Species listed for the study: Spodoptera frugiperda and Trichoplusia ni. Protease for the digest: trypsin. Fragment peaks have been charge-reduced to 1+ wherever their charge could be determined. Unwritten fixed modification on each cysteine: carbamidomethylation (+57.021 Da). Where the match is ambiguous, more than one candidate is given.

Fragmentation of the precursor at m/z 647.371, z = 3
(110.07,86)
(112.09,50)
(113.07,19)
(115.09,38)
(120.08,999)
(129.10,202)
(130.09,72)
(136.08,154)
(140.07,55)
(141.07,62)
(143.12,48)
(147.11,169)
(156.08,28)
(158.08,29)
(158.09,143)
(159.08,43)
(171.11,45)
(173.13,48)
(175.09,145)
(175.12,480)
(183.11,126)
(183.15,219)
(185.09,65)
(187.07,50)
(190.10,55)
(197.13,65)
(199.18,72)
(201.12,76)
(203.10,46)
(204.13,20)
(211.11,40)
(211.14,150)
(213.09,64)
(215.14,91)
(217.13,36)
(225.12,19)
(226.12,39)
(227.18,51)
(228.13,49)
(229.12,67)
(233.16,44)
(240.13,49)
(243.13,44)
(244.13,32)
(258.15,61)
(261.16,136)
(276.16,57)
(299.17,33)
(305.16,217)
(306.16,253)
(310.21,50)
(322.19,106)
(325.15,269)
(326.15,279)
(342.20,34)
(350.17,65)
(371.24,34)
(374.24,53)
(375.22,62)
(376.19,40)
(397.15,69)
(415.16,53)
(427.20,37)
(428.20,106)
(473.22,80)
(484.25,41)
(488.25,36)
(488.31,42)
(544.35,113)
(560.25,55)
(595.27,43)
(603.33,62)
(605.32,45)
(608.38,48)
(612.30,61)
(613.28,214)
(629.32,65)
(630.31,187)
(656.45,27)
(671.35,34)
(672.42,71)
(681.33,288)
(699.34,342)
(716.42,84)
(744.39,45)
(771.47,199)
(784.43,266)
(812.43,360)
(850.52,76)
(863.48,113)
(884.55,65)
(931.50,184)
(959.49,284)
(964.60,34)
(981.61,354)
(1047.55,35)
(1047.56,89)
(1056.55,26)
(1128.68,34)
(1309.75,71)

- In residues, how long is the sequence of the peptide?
  It contains 17 residues.

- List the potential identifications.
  {"RPTEQSIFPIVQGLLNK": 0.99}

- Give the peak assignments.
  m/z 112.09: imm. R-NH3
m/z 120.08: imm. F
m/z 129.10: y1-H2O
m/z 130.09: y1-NH3
m/z 147.11: y1
m/z 244.13: y2-NH3
m/z 261.16: y2
m/z 299.17: int QGL
m/z 310.21: int PIV
m/z 350.17: b6++
m/z 374.24: y3
m/z 484.25: b4
m/z 544.35: y5
m/z 608.38: int PIVQGL
m/z 612.30: b5
m/z 671.35: a6
m/z 681.33: b6-H2O
m/z 699.34: b6
m/z 771.47: y7
m/z 784.43: a7
m/z 812.43: b7
m/z 884.55: y8
m/z 931.50: a8
m/z 959.49: b8
m/z 981.61: y9
m/z 1056.55: b9
m/z 1128.68: y10

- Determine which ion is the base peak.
  m/z 120.08 is identified as imm. F, representing the immonium ion of phenylalanine.